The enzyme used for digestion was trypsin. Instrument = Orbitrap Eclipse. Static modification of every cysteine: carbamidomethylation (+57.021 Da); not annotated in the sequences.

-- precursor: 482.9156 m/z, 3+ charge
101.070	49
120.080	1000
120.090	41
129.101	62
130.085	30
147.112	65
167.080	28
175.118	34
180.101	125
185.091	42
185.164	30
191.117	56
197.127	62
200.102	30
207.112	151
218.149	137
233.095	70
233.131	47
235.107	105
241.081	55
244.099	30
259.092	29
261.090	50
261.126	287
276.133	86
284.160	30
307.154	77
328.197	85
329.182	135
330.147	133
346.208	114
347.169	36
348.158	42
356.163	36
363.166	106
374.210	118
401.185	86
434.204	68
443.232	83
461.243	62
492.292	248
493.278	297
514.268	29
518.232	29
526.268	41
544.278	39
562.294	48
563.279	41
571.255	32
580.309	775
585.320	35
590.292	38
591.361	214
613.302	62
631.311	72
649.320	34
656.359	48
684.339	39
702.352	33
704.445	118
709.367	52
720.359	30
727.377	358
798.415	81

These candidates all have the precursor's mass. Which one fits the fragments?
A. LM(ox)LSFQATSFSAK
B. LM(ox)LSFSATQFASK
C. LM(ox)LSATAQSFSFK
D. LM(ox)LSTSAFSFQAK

Selected: D, LM(ox)LSTSAFSFQAK. How many b and y ions does each candidate match? 5 for A, 5 for B, 4 for C and 14 for D.

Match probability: 99%
What each peak is:
mz,ion
147.112,y1
218.149,y2
346.208,y3
493.278,y4
580.309,y5
727.377,y6
798.415,y7
443.232,y8²⁺
261.126,b2
374.210,b3
461.243,b4
562.294,b5
649.320,b6
720.359,b7
129.101,y1-H2O
130.085,y1-NH3
328.197,y3-H2O
329.182,y3-NH3
563.279,y5-NH3
709.367,y6-H2O
197.127,b2-CH4SO
544.278,b5-H2O
585.320,b6-CH4SO
631.311,b6-H2O
656.359,b7-CH4SO
702.352,b7-H2O
233.131,a2
200.102,int. QA
207.112,int. FS-CO
235.107,int. FS
276.133,int. FQ
330.147,int. M(ox)LS-H2O
347.169,int. FQA
348.158,int. M(ox)LS
363.166,int. SFQ
434.204,int. SFQA
101.070,immonium Q
120.080,immonium F